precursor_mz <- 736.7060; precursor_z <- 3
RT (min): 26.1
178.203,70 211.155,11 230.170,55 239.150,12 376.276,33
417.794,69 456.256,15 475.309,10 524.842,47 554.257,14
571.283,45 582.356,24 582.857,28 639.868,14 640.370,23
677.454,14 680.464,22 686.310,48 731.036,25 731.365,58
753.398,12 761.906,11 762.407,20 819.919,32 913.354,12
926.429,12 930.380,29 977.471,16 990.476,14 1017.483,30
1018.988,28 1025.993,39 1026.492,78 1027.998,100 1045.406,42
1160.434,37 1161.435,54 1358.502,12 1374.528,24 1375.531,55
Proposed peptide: RVAEDDEDDDVDTK(tmt)K(tmt) (99%)
Mods: a TMT 6/10/11-plex tag on K14 and a TMT 6/10/11-plex tag on K15
Formula: C85[13C]8H152N22[15N]2O37
Monoisotopic mass: 2207.0959 Da
Precursor error: +0.1 ppm
Share of listed intensity explained: 52%
Cleavages seen: 9 of 14
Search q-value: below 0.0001
Precursor neutral mass: 2207.096 Da
Residues whose order the peaks leave open: R1-E4, E7-D8, T13-K14
Matched peaks:
| m/z | ion |
|---|---|
| 230.170 | whole tag |
| 239.150 | b2-NH3 |
| 376.276 | y1 |
| 417.794 | y3++ |
| 456.256 | b4 |
| 475.309 | y4++ |
| 524.842 | y5++ |
| 554.257 | b5-NH3 |
| 571.283 | b5 |
| 582.356 | y6++ |
| 582.857 | y6++ iso1 |
| 639.868 | y7++ |
| 686.310 | b6 |
| 731.036 | precursor-NH3+++ |
| 731.365 | precursor-NH3+++ iso1 |
| 761.906 | y9++ |
| 762.407 | y9++ iso1 |
| 913.354 | b8-NH3 |
| 930.380 | b8 |
| 1045.406 | b9 |
| 1160.434 | b10 |
| 1374.528 | b12 |

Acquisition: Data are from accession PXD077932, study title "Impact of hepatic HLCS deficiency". The origin of the sample is Mus musculus. Sample conditions: run type: fraction series; material: liver; genotype: Hlcs floxed; time: 24 h fasted; tmt mix: eGFP-injected control and iCre-injected Hlcs liver knockout; fraction: 3. Proteins were digested with trypsin. Acquired on Orbitrap Fusion Lumos with HCD.